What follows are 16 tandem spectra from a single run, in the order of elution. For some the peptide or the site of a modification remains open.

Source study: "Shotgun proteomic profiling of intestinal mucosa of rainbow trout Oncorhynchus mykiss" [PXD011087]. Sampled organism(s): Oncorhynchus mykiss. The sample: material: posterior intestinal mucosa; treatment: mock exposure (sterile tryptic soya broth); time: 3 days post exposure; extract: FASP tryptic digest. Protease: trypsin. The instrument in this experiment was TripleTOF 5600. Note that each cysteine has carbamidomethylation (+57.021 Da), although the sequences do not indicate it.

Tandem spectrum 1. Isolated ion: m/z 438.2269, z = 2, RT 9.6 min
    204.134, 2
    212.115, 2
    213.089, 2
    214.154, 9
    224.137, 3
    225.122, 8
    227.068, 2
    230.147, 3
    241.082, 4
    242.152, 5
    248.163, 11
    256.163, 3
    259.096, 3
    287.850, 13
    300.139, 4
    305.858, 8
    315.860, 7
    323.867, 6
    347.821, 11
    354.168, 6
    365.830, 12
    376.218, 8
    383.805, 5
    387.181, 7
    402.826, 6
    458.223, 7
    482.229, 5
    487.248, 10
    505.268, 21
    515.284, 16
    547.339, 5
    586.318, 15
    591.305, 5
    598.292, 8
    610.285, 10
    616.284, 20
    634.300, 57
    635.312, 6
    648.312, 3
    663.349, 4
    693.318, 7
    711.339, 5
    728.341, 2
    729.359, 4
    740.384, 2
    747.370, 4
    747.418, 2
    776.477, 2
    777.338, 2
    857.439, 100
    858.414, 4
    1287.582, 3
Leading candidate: QIEEQTK - 0.65
Ions assigned: 634.300 (y5), 505.268 (y4), 248.163 (y2), 487.248 (y4-H2O), 610.285 (b5-H2O), 214.154 (a2), 225.122 (b2-NH3), 376.218 (y3), 354.168 (b3-NH3), 242.152 (b2), 482.229 (b4-H2O), 711.339 (b6-H2O), 729.359 (b6), 224.137 (b2-H2O), 230.147 (y2-H2O)

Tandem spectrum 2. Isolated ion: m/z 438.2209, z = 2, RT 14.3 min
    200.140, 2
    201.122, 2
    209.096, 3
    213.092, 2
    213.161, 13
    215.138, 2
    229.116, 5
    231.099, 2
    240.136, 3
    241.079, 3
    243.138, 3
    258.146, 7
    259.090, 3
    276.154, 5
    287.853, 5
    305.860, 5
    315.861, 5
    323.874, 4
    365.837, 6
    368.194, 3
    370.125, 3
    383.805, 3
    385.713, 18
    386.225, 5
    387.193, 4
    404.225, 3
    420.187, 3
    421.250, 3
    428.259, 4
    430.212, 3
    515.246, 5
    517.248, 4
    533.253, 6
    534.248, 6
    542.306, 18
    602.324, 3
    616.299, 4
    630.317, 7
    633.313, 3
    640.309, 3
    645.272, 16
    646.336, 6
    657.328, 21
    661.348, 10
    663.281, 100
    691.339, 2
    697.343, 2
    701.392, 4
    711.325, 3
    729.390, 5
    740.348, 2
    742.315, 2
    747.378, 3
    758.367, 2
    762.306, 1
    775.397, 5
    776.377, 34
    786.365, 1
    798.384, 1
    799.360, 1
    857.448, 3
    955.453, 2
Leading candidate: VIEEEEK - 0.60 or VLEEEEK - 0.05
Ions assigned (best match): 663.281 (y5), 776.377 (y6), 645.272 (y5-H2O), 213.161 (b2), 258.146 (y2-H2O), 534.248 (y4), 276.154 (y2), 387.193 (y3-H2O), 243.138 (IE internal), 711.325 (b6-H2O), 758.367 (y6-H2O)

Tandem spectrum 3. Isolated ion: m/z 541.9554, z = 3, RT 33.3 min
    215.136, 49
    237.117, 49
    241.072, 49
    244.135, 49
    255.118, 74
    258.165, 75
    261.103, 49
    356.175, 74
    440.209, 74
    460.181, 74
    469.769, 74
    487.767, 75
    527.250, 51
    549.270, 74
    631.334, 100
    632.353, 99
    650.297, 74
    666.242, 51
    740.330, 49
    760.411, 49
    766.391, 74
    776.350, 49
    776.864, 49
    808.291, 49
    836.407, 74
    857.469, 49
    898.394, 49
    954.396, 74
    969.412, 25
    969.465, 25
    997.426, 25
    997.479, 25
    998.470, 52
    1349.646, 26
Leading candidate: unassigned

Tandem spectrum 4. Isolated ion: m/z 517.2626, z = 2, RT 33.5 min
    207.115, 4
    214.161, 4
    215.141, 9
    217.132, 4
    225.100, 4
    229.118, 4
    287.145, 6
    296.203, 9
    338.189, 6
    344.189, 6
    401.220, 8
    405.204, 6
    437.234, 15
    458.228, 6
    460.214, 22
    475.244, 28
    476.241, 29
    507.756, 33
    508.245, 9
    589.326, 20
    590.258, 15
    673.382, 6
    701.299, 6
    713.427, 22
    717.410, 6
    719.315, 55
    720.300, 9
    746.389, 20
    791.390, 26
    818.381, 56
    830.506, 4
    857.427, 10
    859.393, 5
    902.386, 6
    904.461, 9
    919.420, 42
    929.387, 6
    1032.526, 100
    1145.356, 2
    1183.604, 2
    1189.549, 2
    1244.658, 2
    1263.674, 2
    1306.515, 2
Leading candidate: EISDIDSVR - 0.90
Ions assigned: 476.241 (y4), 589.326 (y5), 904.461 (y8), 344.189 (y3-NH3), 458.228 (y4-H2O), 859.393 (b8)

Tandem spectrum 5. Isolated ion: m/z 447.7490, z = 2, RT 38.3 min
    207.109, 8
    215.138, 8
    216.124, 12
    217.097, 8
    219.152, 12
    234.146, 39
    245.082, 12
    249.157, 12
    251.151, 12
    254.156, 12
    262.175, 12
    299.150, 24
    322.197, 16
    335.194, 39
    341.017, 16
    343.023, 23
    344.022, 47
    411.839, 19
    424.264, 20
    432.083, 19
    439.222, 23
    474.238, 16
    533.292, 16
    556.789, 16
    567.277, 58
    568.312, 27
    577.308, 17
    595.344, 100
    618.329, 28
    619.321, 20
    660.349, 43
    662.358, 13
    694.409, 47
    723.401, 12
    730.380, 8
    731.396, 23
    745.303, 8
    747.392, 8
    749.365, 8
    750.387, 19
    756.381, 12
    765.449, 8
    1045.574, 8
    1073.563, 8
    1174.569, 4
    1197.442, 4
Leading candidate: EAVFLTSK - 0.90
Ions assigned: 595.344 (y5), 694.409 (y6), 234.146 (y2), 335.194 (y3), 730.380 (b7-H2O), 765.449 (y7)

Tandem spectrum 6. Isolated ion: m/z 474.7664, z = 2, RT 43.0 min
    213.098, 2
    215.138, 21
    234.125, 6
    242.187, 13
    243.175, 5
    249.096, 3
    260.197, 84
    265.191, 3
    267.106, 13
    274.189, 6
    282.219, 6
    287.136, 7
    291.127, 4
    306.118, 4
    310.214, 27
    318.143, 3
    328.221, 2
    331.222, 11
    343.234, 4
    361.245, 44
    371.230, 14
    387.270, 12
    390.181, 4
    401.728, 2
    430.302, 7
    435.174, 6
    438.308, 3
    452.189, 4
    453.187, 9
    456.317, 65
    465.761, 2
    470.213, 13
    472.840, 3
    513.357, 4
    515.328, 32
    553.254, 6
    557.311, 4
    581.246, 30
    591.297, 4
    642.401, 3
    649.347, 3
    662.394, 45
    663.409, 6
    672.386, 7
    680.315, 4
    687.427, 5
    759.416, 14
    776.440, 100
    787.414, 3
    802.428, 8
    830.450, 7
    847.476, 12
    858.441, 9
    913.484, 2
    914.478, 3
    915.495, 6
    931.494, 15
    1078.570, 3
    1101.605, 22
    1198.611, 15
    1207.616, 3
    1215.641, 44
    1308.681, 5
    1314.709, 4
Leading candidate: TANFQLVR - 0.98
Ions assigned: 776.440 (y6), 662.394 (y5), 515.328 (y4), 759.416 (y6-NH3), 387.270 (y3), 847.476 (y7), 830.450 (y7-NH3), 287.136 (b3), 274.189 (y2), 465.761 (parent-H2O 2+)

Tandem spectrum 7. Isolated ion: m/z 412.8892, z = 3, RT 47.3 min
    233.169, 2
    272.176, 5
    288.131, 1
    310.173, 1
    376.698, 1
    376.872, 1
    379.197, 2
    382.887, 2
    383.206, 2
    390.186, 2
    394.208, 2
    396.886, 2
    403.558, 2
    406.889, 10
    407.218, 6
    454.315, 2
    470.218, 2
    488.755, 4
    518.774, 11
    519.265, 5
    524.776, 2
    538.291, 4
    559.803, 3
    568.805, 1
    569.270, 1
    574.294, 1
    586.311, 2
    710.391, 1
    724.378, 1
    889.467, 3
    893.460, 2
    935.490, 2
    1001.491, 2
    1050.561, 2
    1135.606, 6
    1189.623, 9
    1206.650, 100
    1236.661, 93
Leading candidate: no peptide assigned

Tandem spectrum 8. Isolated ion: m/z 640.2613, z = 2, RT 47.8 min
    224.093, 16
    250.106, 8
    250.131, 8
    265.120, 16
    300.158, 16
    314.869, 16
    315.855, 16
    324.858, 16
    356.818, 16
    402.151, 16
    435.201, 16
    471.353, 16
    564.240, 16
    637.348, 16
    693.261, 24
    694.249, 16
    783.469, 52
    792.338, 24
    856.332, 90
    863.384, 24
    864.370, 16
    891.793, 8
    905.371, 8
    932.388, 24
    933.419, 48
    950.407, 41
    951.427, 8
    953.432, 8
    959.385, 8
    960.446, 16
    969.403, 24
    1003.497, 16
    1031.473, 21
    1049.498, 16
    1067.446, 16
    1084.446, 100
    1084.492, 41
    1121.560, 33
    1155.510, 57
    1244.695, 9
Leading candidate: no reliable match

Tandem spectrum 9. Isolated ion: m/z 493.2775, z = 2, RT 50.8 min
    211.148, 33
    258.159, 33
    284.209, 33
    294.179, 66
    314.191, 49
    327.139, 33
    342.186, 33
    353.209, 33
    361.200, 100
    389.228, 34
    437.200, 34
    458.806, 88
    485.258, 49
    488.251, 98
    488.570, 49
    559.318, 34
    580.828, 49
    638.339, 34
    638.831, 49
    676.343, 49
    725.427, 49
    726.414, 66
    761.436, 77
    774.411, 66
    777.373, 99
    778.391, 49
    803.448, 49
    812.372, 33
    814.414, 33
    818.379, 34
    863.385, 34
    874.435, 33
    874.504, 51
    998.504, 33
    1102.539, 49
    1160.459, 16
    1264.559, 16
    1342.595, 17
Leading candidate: no reliable match

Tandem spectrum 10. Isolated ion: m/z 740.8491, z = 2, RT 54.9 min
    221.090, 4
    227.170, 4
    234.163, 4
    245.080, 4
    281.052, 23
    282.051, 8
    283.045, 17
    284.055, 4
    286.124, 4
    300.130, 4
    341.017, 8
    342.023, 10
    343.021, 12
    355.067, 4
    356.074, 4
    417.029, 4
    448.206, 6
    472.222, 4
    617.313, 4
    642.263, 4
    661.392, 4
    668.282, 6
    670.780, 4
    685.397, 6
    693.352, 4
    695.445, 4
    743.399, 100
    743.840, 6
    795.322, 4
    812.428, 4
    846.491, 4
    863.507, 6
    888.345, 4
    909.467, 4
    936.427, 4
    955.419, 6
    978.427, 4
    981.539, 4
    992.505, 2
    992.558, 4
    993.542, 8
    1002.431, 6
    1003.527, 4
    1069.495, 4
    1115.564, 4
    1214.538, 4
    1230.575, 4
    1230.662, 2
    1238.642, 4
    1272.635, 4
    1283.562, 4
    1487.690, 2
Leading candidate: unidentified

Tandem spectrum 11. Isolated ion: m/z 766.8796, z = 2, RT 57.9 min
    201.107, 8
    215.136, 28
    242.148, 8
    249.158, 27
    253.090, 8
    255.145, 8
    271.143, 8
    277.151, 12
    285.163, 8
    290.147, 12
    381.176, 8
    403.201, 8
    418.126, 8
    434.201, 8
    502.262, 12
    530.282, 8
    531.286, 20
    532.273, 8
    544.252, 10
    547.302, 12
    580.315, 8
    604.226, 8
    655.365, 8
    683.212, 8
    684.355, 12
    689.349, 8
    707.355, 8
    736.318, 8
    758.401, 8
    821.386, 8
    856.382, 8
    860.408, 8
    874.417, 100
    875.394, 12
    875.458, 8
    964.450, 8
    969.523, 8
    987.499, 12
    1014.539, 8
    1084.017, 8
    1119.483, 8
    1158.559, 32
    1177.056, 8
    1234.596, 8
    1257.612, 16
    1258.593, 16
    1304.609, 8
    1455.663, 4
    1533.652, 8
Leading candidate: unassigned

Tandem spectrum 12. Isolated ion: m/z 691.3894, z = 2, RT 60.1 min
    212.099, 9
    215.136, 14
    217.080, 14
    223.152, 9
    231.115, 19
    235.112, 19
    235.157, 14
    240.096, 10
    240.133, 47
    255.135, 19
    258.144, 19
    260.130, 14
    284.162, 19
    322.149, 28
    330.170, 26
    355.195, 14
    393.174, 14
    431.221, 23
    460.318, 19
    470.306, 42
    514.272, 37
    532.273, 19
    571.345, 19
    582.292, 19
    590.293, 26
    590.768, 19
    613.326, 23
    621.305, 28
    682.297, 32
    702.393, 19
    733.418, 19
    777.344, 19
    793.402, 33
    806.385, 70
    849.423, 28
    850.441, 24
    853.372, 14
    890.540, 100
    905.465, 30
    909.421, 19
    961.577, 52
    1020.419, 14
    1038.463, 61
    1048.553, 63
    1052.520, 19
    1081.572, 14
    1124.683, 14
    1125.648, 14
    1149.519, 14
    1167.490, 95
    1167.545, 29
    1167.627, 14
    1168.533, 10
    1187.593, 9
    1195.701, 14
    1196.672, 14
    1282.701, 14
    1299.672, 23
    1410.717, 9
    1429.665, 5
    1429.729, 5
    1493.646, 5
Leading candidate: VSAYAPGYLTVIK - 0.85
Ions assigned: 890.540 (y8), 961.577 (y9), 240.133 (b3-H2O), 258.144 (b3), 460.318 (y4), 1195.701 (y11), 1282.701 (y12)

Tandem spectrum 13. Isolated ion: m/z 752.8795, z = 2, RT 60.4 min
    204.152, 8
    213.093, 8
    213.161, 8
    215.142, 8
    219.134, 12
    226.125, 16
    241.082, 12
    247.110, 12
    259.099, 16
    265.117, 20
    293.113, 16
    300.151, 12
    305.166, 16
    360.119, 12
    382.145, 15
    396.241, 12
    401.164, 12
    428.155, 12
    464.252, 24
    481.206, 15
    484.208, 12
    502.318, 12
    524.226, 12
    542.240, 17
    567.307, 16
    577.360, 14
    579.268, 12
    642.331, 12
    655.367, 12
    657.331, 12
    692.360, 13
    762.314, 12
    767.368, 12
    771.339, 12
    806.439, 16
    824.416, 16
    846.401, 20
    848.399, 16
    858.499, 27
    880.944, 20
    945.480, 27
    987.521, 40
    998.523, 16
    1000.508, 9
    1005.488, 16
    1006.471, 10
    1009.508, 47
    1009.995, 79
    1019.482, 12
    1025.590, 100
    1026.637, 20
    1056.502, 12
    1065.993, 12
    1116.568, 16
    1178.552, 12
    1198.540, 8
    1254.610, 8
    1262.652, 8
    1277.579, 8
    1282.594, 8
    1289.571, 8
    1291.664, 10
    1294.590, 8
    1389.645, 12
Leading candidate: unassigned

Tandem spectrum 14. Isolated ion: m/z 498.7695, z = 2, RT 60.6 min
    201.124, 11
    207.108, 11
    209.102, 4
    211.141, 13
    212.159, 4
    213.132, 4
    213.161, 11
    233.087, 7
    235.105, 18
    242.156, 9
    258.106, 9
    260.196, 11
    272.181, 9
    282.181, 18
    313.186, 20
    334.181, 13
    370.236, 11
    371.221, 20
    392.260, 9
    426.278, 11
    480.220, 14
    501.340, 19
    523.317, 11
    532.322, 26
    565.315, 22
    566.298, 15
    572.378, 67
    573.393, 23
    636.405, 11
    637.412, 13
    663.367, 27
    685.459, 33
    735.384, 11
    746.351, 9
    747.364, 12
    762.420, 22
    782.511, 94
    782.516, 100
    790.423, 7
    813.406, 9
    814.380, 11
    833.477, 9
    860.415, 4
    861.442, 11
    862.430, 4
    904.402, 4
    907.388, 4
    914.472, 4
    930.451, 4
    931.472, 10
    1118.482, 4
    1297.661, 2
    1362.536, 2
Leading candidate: YAVMFIPR - 0.75
Ions assigned: 663.367 (y5), 532.322 (y4), 762.420 (y6), 235.105 (b2), 334.181 (b3), 833.477 (y7)

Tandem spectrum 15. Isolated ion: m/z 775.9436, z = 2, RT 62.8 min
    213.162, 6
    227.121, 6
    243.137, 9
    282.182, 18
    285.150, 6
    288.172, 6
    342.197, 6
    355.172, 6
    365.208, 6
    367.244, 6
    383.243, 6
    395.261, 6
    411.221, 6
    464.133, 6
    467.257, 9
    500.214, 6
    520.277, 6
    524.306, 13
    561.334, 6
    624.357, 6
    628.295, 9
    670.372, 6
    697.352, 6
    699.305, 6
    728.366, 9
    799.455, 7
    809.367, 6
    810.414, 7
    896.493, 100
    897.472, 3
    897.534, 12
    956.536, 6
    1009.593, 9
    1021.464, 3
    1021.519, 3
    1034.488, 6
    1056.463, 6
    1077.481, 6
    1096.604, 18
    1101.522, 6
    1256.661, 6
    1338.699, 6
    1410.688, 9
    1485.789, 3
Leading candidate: VLELSIPASPQQIR - 0.90
Ions assigned: 896.493 (y8), 1096.604 (y10), 282.182 (IPA internal), 524.306 (b5-H2O), 243.137 (LE internal), 1009.593 (y9), 799.455 (y7), 213.162 (b2), 342.197 (b3), 624.357 (y5-NH3)

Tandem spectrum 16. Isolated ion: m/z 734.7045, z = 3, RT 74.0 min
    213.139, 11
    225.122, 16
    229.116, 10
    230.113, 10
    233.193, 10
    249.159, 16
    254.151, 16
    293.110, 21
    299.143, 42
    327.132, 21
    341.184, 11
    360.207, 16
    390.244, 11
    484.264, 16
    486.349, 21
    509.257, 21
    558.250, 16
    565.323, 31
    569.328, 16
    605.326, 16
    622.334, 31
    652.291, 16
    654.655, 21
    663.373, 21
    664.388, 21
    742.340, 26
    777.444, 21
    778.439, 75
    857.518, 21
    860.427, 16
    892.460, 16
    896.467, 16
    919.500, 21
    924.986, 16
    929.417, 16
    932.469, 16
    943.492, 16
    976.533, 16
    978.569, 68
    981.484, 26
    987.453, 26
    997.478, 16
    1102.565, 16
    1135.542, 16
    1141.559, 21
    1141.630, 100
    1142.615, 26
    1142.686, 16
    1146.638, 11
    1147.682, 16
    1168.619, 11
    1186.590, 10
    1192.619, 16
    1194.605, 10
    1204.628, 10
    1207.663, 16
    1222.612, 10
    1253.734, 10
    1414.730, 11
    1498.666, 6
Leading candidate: none found